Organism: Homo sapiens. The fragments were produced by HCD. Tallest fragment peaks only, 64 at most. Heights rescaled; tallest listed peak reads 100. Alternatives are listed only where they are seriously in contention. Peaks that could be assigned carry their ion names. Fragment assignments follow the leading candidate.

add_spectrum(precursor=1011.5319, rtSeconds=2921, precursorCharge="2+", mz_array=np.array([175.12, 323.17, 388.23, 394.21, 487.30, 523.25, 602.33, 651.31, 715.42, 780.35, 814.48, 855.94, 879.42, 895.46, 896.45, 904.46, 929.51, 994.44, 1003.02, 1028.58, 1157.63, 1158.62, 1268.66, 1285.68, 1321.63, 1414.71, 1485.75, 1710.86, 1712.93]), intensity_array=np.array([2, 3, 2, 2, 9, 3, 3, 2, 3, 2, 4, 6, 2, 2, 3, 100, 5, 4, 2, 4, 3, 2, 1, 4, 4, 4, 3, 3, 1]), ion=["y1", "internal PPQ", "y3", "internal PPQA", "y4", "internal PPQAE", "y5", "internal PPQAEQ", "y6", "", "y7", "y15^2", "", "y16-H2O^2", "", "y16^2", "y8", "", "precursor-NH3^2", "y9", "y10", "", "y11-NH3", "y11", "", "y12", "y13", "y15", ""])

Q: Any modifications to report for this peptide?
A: Nope.

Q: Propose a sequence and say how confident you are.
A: LTPPQAEQEVDVLDVNVR (secure, 99%)

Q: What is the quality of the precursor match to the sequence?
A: The mass error is +3.1 ppm, as the calculated m/z is 1011.5287.

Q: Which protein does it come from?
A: Neurogenic locus notch homolog protein 2 (NOTCH2, Q04721), residues 1807 to 1824.